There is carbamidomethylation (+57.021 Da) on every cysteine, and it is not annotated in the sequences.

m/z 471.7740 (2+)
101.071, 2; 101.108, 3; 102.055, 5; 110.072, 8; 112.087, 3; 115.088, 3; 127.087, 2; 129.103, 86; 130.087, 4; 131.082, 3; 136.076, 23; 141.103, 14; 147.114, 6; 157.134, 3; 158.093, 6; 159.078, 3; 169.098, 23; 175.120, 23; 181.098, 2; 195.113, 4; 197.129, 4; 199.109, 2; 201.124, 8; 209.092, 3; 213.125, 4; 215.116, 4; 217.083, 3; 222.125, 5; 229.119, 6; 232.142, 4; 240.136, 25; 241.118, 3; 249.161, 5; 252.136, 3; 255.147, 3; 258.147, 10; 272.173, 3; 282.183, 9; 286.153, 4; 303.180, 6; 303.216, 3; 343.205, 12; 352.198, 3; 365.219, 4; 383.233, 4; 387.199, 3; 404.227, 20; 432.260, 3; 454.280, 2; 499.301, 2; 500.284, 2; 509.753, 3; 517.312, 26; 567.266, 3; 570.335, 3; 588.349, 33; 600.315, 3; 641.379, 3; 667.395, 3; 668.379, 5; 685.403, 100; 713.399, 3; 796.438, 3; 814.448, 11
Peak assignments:
| m/z | ion |
|---|---|
| 175.120 | y(1)+ |
| 232.142 | y(2)+ |
| 303.180 | y(3)+ |
| 404.227 | y(4)+ |
| 517.312 | y(5)+ |
| 588.349 | y(6)+ |
| 685.403 | y(7)+ |
| 343.205 | y(7)++ |
| 814.448 | y(8)+ |
| 258.147 | b(2)+ |
| 158.093 | y(1)-NH3+ |
| 215.116 | y(2)-NH3+ |
| 286.153 | y(3)-NH3+ |
| 387.199 | y(4)-NH3+ |
| 499.301 | y(5)-H2O+ |
| 500.284 | y(5)-NH3+ |
| 570.335 | y(6)-H2O+ |
| 667.395 | y(7)-H2O+ |
| 668.379 | y(7)-NH3+ |
| 796.438 | y(8)-H2O+ |
| 240.136 | b(2)-H2O+ |
| 241.118 | b(2)-NH3+ |
| 101.108 | a(1)+ |
| 141.103 | internal PA-CO |
| 169.098 | internal PA |
| 282.183 | internal PAL |
| 383.233 | internal PALT |
| 102.055 | imm E |
| 112.087 | imm R-NH3 |
Proposed sequence: KEPALTAGR, confident, 99%
Modifications: none
Molecular formula: C40H71N13O13
Error: +4.3 ppm
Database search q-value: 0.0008
From protein: Interferon regulatory factor 2-binding protein 2 (IRF2BP2, Q7Z5L9)
Position in protein: 327-335
Observed mass: 941.533 Da
Stretches of unproven order: none

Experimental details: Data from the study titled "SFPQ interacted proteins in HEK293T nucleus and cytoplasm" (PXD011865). Sample: Homo sapiens. Proteolytic enzyme: trypsin. These are HCD spectra acquired on LTQ Orbitrap Elite.